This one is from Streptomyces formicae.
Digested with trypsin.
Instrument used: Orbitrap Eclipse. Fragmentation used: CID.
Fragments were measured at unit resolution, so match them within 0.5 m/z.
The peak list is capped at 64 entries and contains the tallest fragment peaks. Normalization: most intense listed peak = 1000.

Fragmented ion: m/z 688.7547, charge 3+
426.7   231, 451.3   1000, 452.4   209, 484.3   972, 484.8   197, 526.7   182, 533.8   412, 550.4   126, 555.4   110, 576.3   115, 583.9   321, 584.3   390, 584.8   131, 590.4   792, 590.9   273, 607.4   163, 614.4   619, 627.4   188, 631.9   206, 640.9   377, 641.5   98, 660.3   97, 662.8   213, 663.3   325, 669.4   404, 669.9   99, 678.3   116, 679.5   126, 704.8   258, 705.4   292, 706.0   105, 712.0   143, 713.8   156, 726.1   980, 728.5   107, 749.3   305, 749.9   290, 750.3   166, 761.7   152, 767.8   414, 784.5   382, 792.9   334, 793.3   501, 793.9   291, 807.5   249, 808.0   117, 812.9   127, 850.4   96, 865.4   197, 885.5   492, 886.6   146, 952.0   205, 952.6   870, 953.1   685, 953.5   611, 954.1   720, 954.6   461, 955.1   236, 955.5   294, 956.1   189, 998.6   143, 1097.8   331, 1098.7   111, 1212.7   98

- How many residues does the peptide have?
  Residues: 10.

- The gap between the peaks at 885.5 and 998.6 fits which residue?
  The gap is 113.1, which matches leucine or isoleucine (L/I), residue mass 113.1.

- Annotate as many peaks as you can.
  b2++ = 426.7, y1+ = 451.3, y1+ isotope = 452.4, b3++ = 484.3, b4++ = 533.8, b5++ = 590.4, y2+ = 614.4, b6-H2O++ = 631.9, b6++ = 640.9, b7++ = 669.4, b8++ = 726.1, y4+ = 784.5, b9++ = 807.5, y5+ = 885.5, y5+ isotope = 886.6, y6+ = 998.6, y7+ = 1097.8, y7+ isotope = 1098.7, y8+ = 1212.7

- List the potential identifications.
  (+304.21)-K(+304.21)DDVITGLYK(+304.21)
Reliability: 99%
Other candidates: -

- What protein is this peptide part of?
  Dihydrolipoyl dehydrogenase (KY5_2165, A0A291Q6R6), residues 91 to 100.

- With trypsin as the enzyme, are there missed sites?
  1 skipped, after K1.